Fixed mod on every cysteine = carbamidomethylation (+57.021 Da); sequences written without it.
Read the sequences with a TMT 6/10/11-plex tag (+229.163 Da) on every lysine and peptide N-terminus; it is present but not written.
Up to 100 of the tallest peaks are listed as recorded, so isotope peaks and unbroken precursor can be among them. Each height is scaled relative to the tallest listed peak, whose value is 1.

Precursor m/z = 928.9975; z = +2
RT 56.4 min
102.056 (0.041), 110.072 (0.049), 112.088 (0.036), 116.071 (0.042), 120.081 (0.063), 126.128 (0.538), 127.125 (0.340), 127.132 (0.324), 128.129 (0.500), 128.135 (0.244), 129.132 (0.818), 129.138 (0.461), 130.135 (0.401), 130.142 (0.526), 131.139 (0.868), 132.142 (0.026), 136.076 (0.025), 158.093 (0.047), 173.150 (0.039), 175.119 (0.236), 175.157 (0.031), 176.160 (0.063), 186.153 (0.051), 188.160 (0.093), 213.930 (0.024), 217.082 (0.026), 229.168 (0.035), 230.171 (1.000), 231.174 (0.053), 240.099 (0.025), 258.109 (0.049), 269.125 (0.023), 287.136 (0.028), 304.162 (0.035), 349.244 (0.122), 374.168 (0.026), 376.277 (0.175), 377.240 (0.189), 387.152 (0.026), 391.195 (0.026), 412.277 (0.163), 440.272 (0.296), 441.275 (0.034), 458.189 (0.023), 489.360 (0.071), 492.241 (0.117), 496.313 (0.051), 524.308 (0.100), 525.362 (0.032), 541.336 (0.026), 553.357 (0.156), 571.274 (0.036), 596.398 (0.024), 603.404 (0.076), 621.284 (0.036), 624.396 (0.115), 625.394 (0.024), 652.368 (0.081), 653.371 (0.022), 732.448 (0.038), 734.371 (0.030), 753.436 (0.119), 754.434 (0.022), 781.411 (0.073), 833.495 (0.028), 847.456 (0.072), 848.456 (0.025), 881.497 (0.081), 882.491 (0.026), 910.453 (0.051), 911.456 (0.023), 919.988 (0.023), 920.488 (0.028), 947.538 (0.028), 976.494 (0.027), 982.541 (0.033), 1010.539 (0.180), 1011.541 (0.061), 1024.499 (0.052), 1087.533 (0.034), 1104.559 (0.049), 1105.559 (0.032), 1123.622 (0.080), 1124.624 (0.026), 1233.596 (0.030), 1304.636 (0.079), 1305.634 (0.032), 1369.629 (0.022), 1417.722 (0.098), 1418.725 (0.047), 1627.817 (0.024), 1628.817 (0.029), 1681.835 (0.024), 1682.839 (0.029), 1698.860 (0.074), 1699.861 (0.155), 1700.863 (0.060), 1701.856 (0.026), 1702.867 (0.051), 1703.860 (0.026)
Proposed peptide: FFQEENTENLK - secure
Modified residues: only the fixed ones
Elemental formula: C78[13C]8H131N17[15N]2O26
Error: +4.5 ppm
Explained intensity: 66%
Backbone bonds with an ion: 10 of 10
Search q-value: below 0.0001
Source protein: 26S proteasome non-ATPase regulatory subunit 12 (Psmd12, Q9D8W5)
Location: 213-223
Organism: Mus musculus
Precursor neutral mass: 1855.980 Da
Order not shown by the fragments: none
Fragment matches: 102.056 immonium E | 120.081 immonium F | 126.128 reporter | 127.125 reporter | 127.132 reporter | 128.129 reporter | 128.135 reporter | 129.132 reporter | 129.138 reporter | 130.135 reporter | 130.142 reporter | 131.139 reporter | 132.142 reporter M+1 | 230.171 cleaved tag | 231.174 cleaved tag M+1 | 349.244 a1 | 376.277 y1 | 377.240 b1 | 387.152 internal-QEE | 489.360 y2 | 496.313 a2 | 524.308 b2 | 603.404 y3 | 652.368 b3 | 653.371 b3 M+1 | 732.448 y4 | 781.411 b4 | 833.495 y5 | 910.453 b5 | 911.456 b5 M+1 | 919.988 precursor-H2O++ | 920.488 precursor-NH3++ | 947.538 y6 | 1024.499 b6

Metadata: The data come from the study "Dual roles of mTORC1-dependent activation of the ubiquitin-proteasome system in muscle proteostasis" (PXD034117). Organism of origin: Mus musculus. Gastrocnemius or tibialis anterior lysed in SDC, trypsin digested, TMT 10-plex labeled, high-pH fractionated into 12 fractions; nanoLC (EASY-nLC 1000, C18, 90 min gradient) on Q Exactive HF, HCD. Recorded for this sample: material: skeletal muscle. Peptides were generated by digestion with trypsin. Note that the instrument was Q Exactive HF.